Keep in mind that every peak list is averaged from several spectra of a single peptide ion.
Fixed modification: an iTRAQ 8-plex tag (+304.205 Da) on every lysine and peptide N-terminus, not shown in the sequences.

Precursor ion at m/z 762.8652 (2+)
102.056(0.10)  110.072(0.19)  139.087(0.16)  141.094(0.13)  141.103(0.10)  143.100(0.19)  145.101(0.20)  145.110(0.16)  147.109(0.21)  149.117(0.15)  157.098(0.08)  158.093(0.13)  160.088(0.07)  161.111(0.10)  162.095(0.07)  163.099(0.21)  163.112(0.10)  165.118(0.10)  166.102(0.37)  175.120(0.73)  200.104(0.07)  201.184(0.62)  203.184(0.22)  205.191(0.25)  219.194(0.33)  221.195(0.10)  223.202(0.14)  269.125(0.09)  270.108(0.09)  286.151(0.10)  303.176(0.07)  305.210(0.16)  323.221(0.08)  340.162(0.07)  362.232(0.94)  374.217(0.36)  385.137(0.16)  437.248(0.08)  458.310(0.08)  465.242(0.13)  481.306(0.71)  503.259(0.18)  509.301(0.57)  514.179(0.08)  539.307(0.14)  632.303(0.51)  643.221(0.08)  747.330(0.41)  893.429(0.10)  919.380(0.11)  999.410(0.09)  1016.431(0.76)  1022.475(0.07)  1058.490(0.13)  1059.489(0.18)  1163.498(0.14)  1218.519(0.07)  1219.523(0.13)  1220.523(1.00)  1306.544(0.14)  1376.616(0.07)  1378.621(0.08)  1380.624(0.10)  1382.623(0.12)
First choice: GFPGDDEEAQR [99%]
Modifications: only the fixed ones
Monoisotopic mass: 1523.7159 Da
Share of listed intensity explained: 49%
Source protein: Exodeoxyribonuclease III (xthA, P09030)
Location: 79-89
Organism: Escherichia coli
Peak labels:
  175.12 y1
  303.18 y2
  374.22 y3
  503.26 y4
  632.30 y5
  747.33 y6
  919.38 y8
  1016.43 y9
  1163.50 y10
  362.23 b1
  509.30 b2
  893.43 b6
  1022.48 b7
  158.09 y1-NH3
  286.15 y2-NH3
  999.41 y9-NH3
  481.31 a2
  200.10 internal AQ
  270.11 internal PGD
  385.14 internal PGDD
  514.18 internal PGDDE
  643.22 internal PGDDEE
  102.06 imm E
  305.21 cleaved tag

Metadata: The sample under study is from Escherichia coli. Peptides were fragmented with HCD.